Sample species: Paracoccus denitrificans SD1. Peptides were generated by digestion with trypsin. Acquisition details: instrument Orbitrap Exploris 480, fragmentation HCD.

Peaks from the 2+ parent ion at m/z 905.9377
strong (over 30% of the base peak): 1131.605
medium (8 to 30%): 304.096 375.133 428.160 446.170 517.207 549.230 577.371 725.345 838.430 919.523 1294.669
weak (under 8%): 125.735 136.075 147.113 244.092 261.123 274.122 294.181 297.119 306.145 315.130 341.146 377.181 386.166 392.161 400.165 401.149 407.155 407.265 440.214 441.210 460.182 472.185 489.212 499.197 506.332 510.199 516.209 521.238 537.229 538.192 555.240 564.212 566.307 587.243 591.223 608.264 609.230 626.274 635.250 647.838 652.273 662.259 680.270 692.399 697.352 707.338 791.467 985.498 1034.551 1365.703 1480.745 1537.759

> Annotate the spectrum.
147.113: y1, 294.181: y2, 407.265: y3, 506.332: y4, 577.371: y5, 692.399: y6, 791.467: y7, 919.523: y9, 1034.551: y10, 1131.605: y11, 566.307: y11++, 1294.669: y12, 647.838: y12++, 1365.703: y13, 1480.745: y14, 1537.759: y15, 274.122: b3, 446.170: b5, 517.207: b6, 680.270: b7, 428.160: b5-H2O, 499.197: b6-H2O, 662.259: b7-H2O, 489.212: a6, 652.273: a7, 244.092: internal-GDA, 261.123: internal-YP, 304.096: internal-MGD, 341.146: internal-PDGA, 375.133: internal-AMGD, 407.155: internal-GDAY, 440.214: internal-PDGAV, 555.240: internal-PDGAVD, 136.075: imm Y

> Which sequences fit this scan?
AAMGDAYPDGAVDAVIFK
How sure: 99%
Alternative assignments: nothing close

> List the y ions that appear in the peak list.
y1, y2, y3, y4, y5, y6, y7, y9, y10, y11, y12, y13, y14 and y15.

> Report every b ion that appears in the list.
b3, b5, b6 and b7.

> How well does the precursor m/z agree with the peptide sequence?
The calculated m/z is 905.9376, so the error is +0.1 ppm.